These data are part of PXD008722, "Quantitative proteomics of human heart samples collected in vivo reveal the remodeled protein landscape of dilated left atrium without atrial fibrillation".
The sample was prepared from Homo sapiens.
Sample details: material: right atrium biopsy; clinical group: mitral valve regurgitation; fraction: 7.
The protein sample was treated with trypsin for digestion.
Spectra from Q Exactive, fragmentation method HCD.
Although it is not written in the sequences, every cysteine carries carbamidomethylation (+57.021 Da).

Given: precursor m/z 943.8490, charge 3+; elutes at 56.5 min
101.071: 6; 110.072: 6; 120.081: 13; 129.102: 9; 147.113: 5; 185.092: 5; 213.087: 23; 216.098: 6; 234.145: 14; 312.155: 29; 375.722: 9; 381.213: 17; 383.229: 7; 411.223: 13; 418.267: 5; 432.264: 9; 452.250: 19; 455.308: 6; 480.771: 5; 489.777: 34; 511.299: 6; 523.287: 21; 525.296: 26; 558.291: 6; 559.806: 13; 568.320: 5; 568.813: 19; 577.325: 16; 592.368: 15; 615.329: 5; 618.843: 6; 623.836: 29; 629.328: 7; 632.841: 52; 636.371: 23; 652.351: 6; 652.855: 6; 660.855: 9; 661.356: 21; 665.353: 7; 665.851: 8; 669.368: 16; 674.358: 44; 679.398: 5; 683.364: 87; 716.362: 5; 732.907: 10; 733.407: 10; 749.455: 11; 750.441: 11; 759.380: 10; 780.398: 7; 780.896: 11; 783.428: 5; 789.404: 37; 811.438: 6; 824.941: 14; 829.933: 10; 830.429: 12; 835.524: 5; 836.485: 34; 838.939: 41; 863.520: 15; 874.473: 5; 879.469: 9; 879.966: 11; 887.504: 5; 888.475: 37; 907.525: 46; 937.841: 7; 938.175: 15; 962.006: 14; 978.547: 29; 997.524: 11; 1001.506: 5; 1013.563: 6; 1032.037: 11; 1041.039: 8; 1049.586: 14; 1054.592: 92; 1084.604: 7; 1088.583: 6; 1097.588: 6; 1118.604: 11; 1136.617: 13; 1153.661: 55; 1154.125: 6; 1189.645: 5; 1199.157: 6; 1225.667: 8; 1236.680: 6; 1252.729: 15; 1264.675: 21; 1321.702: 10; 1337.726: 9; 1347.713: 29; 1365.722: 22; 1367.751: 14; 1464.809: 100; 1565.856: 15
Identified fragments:
101.071: imm. Q
110.072: imm. H
120.081: imm. F
129.102: y1-H2O
147.113: y1
185.092: internal PD-CO
213.087: internal PD
216.098: internal SQ
234.145: y2
312.155: internal PDV
375.722: b7(2+)
381.213: y3
411.223: internal PDVV
432.264: b8(2+)
452.250: y4
455.308: b4
480.771: b9-H2O(2+)
489.777: b9(2+)
523.287: y5
525.296: b10(2+)
558.291: internal PDVVF
559.806: b11-H2O(2+)
568.813: b11(2+)
592.368: b5
623.836: b12-H2O(2+)
629.328: internal PDVVFA
632.841: b12(2+)
636.371: y6
674.358: b13-H2O(2+)
679.398: b6
683.364: b13(2+)
732.907: y14(2+)
733.407: b7-NH3
749.455: y7
750.441: b7
780.398: b15-H2O(2+)
780.896: b15-NH3(2+)
783.428: y15(2+)
789.404: b15(2+)
829.933: b16-H2O(2+)
830.429: b16-NH3(2+)
835.524: a8
836.485: y8
838.939: b16(2+)
863.520: b8
879.469: b17-H2O(2+)
879.966: b17-NH3(2+)
888.475: b17(2+)
907.525: y9
937.841: precursor-H2O(3+)
938.175: precursor-NH3(3+)
962.006: b18(2+)
978.547: b9
997.524: b19(2+)
1032.037: b20-H2O(2+)
1041.039: b20(2+)
1049.586: b10
1054.592: y10
1088.583: b21-H2O(2+)
1097.588: b21(2+)
1118.604: b11-H2O
1136.617: b11
1153.661: y11
1154.125: b22(2+)
1189.645: b23(2+)
1236.680: a12
1252.729: y12
1264.675: b12
1337.726: a13
1347.713: b13-H2O
1365.722: b13
1367.751: y13
1464.809: y14
1565.856: y15
Match: KRGIHSAIDASQTPDVVFASILAAFSK
Confidence: secure
Calculated monoisotopic mass: 2828.5185 Da; Explained intensity: 87%; Backbone bonds with an ion: 23 of 26; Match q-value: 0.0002; Measured neutral mass: 2828.525 Da